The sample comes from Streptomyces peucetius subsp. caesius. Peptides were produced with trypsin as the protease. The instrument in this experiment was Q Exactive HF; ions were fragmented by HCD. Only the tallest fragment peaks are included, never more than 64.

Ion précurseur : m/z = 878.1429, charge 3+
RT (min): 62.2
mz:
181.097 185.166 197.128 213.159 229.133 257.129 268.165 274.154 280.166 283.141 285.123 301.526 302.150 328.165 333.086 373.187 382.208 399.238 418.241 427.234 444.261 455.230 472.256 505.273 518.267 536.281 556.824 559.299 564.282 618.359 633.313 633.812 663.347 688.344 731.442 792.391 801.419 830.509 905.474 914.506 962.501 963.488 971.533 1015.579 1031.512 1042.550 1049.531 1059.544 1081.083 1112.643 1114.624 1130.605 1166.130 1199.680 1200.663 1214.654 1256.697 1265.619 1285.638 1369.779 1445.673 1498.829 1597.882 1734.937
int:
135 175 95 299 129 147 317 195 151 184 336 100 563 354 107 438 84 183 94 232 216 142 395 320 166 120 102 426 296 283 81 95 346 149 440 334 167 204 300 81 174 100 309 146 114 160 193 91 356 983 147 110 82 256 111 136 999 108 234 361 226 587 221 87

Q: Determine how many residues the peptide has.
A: A total of 25 residues.

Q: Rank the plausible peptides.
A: [Carbamidomethyl]-FPAVPVTEHVEIGSPGQVLLSAATR [very likely]

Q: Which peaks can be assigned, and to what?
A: 418.24 (y4), 505.27 (y5), 618.36 (y6), 731.44 (y7), 830.51 (y8), 1015.58 (y10), 1112.64 (y11), 556.82 (y11 2+), 1199.68 (y12), 1256.70 (y13), 1369.78 (y14), 1498.83 (y15), 1597.88 (y16), 1734.94 (y17), 1081.08 (y21 2+), 1166.13 (y23 2+), 1214.65 (y24 2+), 302.15 (b2), 373.19 (b3), 472.26 (b4), 518.27 (b9 2+), 274.15 (a2), 444.26 (a4), 185.17 (internal VL-CO), 197.13 (internal VP), 213.16 (internal VL), 268.17 (internal PAV), 283.14 (internal PGQ), 382.21 (internal PGQV), 564.28 (internal PVTEH), 663.35 (internal PVTEHV)

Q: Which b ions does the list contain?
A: b2, b3, b4 and b9.

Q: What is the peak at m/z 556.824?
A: At m/z 556.824: y11 2+, corresponding to the last 11 residues (PGQVLLSAATR), charge 2+.

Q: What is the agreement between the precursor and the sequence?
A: The calculated m/z is 878.1413, so the error is +1.8 ppm.